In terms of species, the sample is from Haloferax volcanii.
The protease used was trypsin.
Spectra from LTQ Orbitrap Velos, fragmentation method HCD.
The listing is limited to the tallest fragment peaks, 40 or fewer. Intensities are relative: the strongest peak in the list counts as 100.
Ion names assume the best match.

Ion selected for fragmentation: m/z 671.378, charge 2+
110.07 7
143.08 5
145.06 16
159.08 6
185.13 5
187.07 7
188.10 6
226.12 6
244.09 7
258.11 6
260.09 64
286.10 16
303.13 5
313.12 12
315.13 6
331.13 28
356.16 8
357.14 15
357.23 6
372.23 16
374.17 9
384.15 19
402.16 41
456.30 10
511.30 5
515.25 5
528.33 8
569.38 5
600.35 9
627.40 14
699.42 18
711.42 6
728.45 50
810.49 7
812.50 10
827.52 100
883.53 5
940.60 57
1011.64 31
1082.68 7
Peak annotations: internal AA 143.08, b2 145.06, internal DA-CO 159.08, internal AI 185.13, internal DA 187.07, internal PQ 226.12, internal GDA 244.09, internal DAA 258.11, b3 260.09, a4 303.13, b4-H2O 313.12, internal GDAA 315.13, b4 331.13, internal TVR 357.23, y3 372.23, a5 374.17, b5-H2O 384.15, b5 402.16, internal VTVR 456.30, y4-NH3 511.30, b6 515.25, y4 528.33, y5 627.40, y6-NH3 711.42, y6 728.45, y7-NH3 810.49, y7 827.52, y8 940.60, y9 1011.64, y10 1082.68
Best match: SGDAAIVTVRPQK
Certainty: 99%
Modified residues: none
Calculated mass: 1340.7412 Da
Matched intensity: 85%
Measured neutral mass: 1340.741 Da
Order not shown by the fragments: S1-G2, P11-K13